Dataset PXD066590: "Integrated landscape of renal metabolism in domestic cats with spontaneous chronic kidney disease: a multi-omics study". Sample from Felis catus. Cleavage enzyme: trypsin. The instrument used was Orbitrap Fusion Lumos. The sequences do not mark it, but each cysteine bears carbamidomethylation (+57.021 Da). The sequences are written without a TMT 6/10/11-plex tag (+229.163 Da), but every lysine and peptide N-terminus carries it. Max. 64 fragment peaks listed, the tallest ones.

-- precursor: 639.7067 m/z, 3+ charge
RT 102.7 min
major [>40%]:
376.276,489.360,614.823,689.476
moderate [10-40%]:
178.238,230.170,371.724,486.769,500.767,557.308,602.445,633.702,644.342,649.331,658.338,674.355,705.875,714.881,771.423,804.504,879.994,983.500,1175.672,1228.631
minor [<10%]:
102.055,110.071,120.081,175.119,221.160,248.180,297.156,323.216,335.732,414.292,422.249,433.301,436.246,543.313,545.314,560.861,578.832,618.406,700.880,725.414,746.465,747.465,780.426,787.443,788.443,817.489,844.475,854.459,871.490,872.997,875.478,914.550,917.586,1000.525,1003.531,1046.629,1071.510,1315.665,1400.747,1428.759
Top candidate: AIRGDEELDSLIK
Confidence: 0.99
Elemental formula: C78[13C]8H147N19[15N]2O27 | Theoretical neutral mass: 1916.0984 Da | Backbone bonds with an ion: 9 of 12 | Source protein: Histone H2A (H2AZ2, A0ABI7Y3M9) | Location: 181-193 | Protein's organism: Felis catus | Cleavage: one end was not made by the enzyme
Peak assignments:
376.276  y1
489.360  y2
602.445  y3
689.476  y4
804.504  y5
917.586  y6
1046.629  y7
1175.672  y8
414.292  b2
371.724  b5^2
871.490  b6
436.246  b6^2
1000.525  b7
500.767  b7^2
557.308  b8^2
1228.631  b9
614.823  b9^2
1315.665  b10
658.338  b10^2
1428.759  b11
714.881  b11^2
771.423  b12^2
725.414  b5-17
854.459  b6-17
983.500  b7-17
649.331  b10-18^2
705.875  b11-18^2
633.702  p-18^3
102.055  imm E
230.170  tag ion